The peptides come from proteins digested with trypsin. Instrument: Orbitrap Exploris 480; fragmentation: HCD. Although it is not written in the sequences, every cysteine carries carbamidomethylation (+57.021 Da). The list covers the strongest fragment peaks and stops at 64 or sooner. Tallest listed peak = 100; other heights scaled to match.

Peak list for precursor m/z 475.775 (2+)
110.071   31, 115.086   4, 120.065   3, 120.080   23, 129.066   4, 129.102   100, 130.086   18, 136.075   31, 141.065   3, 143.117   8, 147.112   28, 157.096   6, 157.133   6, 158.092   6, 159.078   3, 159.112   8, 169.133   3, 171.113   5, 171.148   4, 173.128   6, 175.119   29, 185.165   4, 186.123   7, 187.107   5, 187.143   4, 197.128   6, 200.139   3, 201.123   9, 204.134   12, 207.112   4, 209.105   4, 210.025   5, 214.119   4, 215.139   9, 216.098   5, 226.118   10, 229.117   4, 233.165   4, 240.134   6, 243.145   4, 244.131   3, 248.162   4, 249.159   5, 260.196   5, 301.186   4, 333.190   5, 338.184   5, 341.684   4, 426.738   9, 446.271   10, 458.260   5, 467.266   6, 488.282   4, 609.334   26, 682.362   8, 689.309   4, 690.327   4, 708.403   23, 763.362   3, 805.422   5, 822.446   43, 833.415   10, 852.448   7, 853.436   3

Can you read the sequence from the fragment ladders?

Precursor m/z = 475.775, charge = 2+, neutral mass = 949.535 Da.

For the y series, read from the C-terminus and start from water plus a proton (19.018):
y1 175.119: +156.101 = R
y3 333.190: +158.071 = a gap that may be A + S, or G + T (this step gives no order)
y4 446.271: +113.081 = L/I
y5 609.334: +163.063 = Y
y6 708.403: +99.069 = V
y7 822.446: +114.043 = N
What is left from the last y ion to MH+: 128.10 = K

Putting the steps together: KNVYL[gap 158.071]R. This is not a full sequence. Each L may be isoleucine.

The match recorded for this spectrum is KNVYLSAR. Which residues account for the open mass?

- SA: calculated 158.069, observed 158.071
Its calculated mass is 949.535 Da, and the precursor gives 949.535.

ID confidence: high, 99%
Matched peaks: {"Imm-Y": 136.075, "y1-NH3": 158.092, "y1": 175.119, "b2-NH3": 226.118, "b2": 243.145, "y3": 333.190, "y4": 446.271, "y5": 609.334, "y6": 708.403, "y7-NH3": 805.422, "y7": 822.446}